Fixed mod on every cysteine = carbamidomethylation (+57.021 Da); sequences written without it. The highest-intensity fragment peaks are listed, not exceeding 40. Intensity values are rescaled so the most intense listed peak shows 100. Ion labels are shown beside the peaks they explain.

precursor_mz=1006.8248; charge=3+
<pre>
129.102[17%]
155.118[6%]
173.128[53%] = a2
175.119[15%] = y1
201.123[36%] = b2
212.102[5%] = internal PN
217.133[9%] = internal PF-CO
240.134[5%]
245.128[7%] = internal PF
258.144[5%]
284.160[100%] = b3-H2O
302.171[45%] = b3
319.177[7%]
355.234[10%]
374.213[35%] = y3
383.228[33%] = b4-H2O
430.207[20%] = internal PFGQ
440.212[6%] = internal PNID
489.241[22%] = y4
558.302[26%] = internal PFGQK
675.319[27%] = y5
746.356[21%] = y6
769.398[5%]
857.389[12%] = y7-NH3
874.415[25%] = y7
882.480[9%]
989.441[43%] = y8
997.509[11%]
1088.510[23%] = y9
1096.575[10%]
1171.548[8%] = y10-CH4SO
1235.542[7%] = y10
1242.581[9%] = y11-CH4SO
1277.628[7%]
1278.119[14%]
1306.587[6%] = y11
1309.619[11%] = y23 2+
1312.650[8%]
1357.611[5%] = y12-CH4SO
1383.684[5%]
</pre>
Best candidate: SLTVPFGQKPNIDVTDAM[Oxidation]VDQAWDAQR
Estimated confidence: confident, 99%
Could also be: none
PTMs: oxidation on M18; Precursor mass error: -0.9 ppm; Share of listed intensity explained: 84%; Bonds covered: 13 of 26; Source protein: Angiotensin-converting enzyme 2 (ACE2, Q9BYF1); Cleavage: one end was not made by the enzyme; Order not fixed by the main ion series: S1-L2, P5-D16, A25-Q26

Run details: Origin (species): Homo sapiens. The sample: strain: HEK293T; material: cell lysate; genotype: Flag-ACE2 overexpression; treatment: bait: Flag-ACE2; extract: anti-FLAG M2 immunoprecipitation, whole gel lane. The protein sample was treated with trypsin for digestion. Which instrument and fragmentation? Q Exactive HF and HCD.